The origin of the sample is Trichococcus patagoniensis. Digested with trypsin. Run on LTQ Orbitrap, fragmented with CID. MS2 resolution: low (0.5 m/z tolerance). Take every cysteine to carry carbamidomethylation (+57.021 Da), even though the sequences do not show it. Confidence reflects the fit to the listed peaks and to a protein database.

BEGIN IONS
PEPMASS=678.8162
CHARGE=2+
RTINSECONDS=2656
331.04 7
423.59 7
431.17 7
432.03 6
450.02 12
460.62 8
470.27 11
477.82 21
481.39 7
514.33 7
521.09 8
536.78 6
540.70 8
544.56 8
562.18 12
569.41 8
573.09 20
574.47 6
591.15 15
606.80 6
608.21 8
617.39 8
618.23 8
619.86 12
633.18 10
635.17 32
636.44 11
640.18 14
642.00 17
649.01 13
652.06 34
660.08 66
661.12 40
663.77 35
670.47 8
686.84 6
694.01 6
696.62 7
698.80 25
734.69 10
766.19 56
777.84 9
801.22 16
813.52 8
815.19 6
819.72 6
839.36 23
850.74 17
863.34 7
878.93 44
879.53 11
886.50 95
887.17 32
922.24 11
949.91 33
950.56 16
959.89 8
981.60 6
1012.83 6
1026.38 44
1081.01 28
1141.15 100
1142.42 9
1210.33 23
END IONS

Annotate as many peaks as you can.
* 331.04 = b3
* 450.02 = a4
* 562.18 = y9-H2O²⁺
* 573.09 = b5-H2O
* 591.15 = b5
* 618.23 = y5-NH3
* 635.17 = y5
* 766.19 = y6
* 922.24 = a8
* 1026.38 = y8
* 1210.33 = b10

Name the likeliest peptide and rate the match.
{"SQDFLMEVMEK": "very high"}